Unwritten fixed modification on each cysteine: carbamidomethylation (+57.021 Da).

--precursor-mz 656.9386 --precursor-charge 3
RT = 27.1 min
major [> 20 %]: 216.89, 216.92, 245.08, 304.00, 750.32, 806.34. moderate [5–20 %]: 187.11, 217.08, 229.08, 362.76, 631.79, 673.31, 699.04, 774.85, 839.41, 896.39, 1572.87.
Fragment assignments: 750.32 is y6, 631.79 is y10 2+, 806.34 is y13 2+, 229.08 is b2
Possible peptides:
1. (+42.01)-ADESDM(+15.99)RNELNDM(+15.99)QAR	high, 90%
Modifications: acetylation on the N-terminus, oxidation on M6 and oxidation on M13 | Theoretical neutral mass: 1967.7949 Da | Error: -0.5 ppm | Intensity explained: 20% | Bond coverage: 4 of 15 | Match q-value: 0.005 | Neutral mass: 1967.794 Da | Order not fixed by the main ion series: A1-D2, S4-M6, R7-L10, N11-R16

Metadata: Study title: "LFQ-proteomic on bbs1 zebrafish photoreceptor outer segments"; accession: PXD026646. Sample from Danio rerio. Sample details: material: photoreceptor outer segments (retina); genotype: bbs1 knockout; time: adult, 5 months; extract: sucrose gradient enriched outer segments. Protease: trypsin. For these measurements the instrument was Q Exactive HF and fragmentation was done by HCD.